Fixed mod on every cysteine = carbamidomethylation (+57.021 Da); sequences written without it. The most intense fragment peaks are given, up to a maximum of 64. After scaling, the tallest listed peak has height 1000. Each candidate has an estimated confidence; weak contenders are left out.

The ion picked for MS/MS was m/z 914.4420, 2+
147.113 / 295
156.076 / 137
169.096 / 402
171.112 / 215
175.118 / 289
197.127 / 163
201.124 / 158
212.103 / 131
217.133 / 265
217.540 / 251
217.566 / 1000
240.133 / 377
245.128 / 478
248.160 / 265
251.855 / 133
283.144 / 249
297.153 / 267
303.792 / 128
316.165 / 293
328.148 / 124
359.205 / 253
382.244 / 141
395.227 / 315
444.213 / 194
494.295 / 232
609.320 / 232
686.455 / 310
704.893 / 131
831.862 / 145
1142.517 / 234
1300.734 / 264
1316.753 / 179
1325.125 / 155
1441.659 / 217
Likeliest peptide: FPAAGLEQEEFDVFTK (confidence 99%)
Formula: C85H122N18O27
Theoretical neutral mass: 1826.8727 Da
Precursor error: -1.8 ppm
Matched intensity: 42%
Cleavages seen: 10 of 15
Fragment annotation:
b2	245.128
int(PAA)	240.133
y3	395.227
y1	147.113
b3	316.165
int(PAAG)	297.153
a2	217.133
y2	248.160
y9	1142.517
y5	609.320
y4	494.295
y12	1441.659
b5	444.213

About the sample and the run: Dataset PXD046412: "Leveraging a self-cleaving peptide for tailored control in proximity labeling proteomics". Sample organism: Homo sapiens. Conditions of this sample: material: cells; extract: streptavidin pull-down of biotinylated proteins. Cleavage enzyme: trypsin. Acquired on Q Exactive HF. Peaks come from MaxQuant's processed lists, in which most multiply charged fragments are given as 1+.